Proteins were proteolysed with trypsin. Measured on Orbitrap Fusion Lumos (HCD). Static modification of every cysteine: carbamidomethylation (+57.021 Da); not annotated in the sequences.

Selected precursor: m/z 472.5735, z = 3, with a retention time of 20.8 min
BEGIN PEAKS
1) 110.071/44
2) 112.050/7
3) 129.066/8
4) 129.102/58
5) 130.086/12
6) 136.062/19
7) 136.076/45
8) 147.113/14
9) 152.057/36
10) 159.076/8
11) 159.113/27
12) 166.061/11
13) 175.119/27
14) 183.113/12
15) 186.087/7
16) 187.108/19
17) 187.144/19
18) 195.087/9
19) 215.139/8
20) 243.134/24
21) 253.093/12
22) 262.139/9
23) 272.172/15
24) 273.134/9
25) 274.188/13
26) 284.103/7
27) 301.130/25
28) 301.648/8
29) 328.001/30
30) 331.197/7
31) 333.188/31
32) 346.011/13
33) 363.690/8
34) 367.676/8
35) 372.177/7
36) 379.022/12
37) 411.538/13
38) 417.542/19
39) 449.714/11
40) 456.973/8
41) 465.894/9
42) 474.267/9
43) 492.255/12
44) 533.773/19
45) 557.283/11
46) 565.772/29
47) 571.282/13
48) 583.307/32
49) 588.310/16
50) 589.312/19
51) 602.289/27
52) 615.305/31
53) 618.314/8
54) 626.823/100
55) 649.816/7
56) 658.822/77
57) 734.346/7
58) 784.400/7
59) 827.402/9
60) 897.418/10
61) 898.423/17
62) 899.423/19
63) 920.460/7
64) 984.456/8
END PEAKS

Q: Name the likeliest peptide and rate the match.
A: VSVM[Oxidation]RPQPGDTGR
Match confidence: secure

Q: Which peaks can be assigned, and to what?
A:
626.823  y12-CH4SO²⁺
658.822  y12²⁺
583.307  y11-CH4SO²⁺
333.188  y3
615.305  y11²⁺
565.772  y10²⁺
159.113  a2
175.119  y1
602.289  y6
589.312  b5
533.773  y10-CH4SO²⁺
187.108  b2
492.255  y9²⁺
827.402  y8
301.648  y6²⁺
649.816  y12-H2O²⁺

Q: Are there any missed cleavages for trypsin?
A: Count: 0.

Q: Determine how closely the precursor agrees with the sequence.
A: m/z (calc) = 472.5735; error = 0.0 ppm.

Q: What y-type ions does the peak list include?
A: y1, y3, y6, y8, y9, y10, y11 and y12.